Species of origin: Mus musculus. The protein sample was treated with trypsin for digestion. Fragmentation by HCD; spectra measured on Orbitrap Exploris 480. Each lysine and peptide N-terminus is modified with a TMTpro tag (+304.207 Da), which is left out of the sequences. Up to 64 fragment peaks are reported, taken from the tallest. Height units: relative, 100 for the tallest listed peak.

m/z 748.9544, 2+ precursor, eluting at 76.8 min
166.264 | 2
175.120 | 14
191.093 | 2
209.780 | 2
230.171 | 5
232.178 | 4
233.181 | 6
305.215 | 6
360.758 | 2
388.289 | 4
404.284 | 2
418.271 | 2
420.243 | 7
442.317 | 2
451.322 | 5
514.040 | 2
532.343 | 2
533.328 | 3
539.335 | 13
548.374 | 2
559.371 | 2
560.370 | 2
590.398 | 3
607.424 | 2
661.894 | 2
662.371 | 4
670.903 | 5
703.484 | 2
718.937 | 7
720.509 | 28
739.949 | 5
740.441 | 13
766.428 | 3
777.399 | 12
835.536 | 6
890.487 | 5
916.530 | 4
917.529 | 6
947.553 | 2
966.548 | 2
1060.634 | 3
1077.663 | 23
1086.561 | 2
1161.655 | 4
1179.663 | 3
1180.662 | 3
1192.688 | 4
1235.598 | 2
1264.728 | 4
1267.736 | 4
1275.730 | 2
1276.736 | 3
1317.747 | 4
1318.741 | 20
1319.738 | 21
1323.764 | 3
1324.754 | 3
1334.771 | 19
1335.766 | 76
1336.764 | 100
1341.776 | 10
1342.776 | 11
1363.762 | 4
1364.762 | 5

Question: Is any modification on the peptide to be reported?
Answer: No modifications to list.

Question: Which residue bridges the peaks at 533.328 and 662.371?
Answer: Peak-to-peak difference 129.043; matches glutamate (E), residue mass 129.043.

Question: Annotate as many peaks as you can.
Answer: 175.120 = y1 +R | 607.424 = y2 +K | 720.509 = y3 +I | 835.536 = y4 +D | 418.271 = y4^2+ | 1077.663 = y6 +LE | 539.335 = y6^2+ | 420.243 = b1 +D | 533.328 = b2 +L | 662.371 = b3 +E | 777.399 = b4 +D | 890.487 = b5 +I | 661.894 = b6^2+ +K | 590.398 = y2-NH3 | 703.484 = y3-NH3 | 947.553 = y5-NH3 | 1060.634 = y6-NH3 | 739.949 = precursor-H2O^2+ | 740.441 = precursor-NH3^2+ | 305.215 = whole tag

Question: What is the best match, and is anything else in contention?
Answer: DLEDIKR (probable, 95%)

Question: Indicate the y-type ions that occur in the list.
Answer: y1, y2, y3, y4 and y6.

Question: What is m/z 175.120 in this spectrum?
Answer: m/z 175.120 represents y1, namely the last residue (R), charge 1+.